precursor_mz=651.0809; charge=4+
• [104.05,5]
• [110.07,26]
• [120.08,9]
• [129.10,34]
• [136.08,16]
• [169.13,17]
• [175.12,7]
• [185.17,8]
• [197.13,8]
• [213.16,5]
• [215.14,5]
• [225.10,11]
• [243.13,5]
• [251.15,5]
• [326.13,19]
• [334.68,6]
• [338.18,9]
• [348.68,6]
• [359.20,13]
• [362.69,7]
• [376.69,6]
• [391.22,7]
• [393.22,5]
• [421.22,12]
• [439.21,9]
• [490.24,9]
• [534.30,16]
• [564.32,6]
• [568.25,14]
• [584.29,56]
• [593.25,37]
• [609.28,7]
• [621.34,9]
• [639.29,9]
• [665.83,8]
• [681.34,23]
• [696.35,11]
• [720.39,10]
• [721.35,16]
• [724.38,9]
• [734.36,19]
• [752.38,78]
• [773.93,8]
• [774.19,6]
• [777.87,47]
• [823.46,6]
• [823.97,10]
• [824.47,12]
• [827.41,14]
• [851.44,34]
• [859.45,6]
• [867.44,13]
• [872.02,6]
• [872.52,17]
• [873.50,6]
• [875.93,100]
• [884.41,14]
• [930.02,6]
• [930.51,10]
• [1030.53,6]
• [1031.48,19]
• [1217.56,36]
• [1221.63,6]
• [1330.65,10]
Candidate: MGHIELAVPVSHIWFYKCMPSR
Estimated probability: 99%
Next best: none
Modified residues: none | Chemical formula: C120H181N31O28S3 | Monoisotopic mass: 2600.2854 Da | Precursor mass error: +3.5 ppm | Backbone bonds with an ion: 18 of 21 | Precursor neutral mass: 2600.294 Da
Fragment assignments:
- imm. M, 104.05
- imm. H, 110.07
- imm. F, 120.08
- imm. Y, 136.08
- int(VP-CO), 169.13
- y1+, 175.12
- int(VP), 197.13
- int(IE-CO), 215.14
- int(SH), 225.10
- int(IE), 243.13
- int(HI), 251.15
- b3+, 326.13
- int(SHI), 338.18
- y3+, 359.20
- b7++, 376.69
- int(PVSH), 421.22
- b4+, 439.21
- y4+, 490.24
- int(PVSHI), 534.30
- b5+, 568.25
- y14+++, 584.29
- y5+, 593.25
- y9++, 609.28
- y10++, 665.83
- b6+, 681.34
- y6+, 721.35
- a7+, 724.38
- y11++, 734.36
- b7+, 752.38
- y12++, 777.87
- y13++, 827.41
- b8+, 851.44
- b15++, 859.45
- y14++, 875.93
- y7+, 884.41
- y8+, 1031.48
- y9+, 1217.56
- y10+, 1330.65

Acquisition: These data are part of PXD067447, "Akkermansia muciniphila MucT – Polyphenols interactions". Organism: Akkermansia muciniphila ATCC BAA-835. Experimental condition: strain: MucT (ATCC BAA-835); material: cells; medium: basal medium; treatment: vehicle control; time: 12 h. Digestion: trypsin. Spectra were acquired by HCD fragmentation; the instrument was Orbitrap Exploris 480.